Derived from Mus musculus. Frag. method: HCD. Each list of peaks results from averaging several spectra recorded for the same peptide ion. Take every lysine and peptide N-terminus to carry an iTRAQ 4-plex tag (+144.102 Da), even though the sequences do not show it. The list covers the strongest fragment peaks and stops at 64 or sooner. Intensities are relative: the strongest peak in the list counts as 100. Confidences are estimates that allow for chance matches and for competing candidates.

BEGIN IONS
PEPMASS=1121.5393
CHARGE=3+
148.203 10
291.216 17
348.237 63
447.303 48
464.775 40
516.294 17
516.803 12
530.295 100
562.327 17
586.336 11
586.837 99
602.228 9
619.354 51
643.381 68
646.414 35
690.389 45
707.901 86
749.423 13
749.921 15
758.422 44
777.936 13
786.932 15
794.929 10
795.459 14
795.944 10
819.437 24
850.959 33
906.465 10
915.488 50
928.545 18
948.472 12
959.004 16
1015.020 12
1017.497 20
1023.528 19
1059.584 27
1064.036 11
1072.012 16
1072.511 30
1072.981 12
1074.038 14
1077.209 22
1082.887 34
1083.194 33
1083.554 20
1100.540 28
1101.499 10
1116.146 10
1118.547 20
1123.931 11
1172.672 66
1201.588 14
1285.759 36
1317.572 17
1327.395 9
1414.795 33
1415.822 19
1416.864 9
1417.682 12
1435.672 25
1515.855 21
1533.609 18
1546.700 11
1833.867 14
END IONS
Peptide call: TKQPANMILETGQESETTS(+79.97)EEAGDVGK (confidence 0.95)
Modified residues: phosphorylation on S19 | Molecular formula: C128[13C]9H229N35[15N]3O55PS | Explained intensity: 75% | Bond coverage: 21 of 26 | Protein match: Transport and Golgi organization protein 1 homolog (Mia3, Q8BI84)
Peak identities:
- y1, 291.216
- y2, 348.237
- y3, 447.303
- y4, 562.327
- y5, 619.354
- y6, 690.389
- y7, 819.437
- y8, 948.472
- y11, 1317.572
- b3, 646.414
- b6, 928.545
- b6^2+, 464.775
- b7, 1059.584
- b7^2+, 530.295
- b8, 1172.672
- b8^2+, 586.837
- b9, 1285.759
- b9^2+, 643.381
- b10, 1414.795
- b10^2+, 707.901
- b11, 1515.855
- b11^2+, 758.422
- b12^2+, 786.932
- b13^2+, 850.959
- b14^2+, 915.488
- b15^2+, 959.004
- b16^2+, 1023.528
- b17^2+, 1074.038
- y9-H3PO4, 1017.497
- y10-H3PO4, 1118.547
- y13-H3PO4, 1435.672
- b11-H2O^2+, 749.423
- b11-NH3^2+, 749.921
- b12-H2O^2+, 777.936
- b14-H2O^2+, 906.465
- b16-NH3^2+, 1015.020
- b10 isotope, 1415.822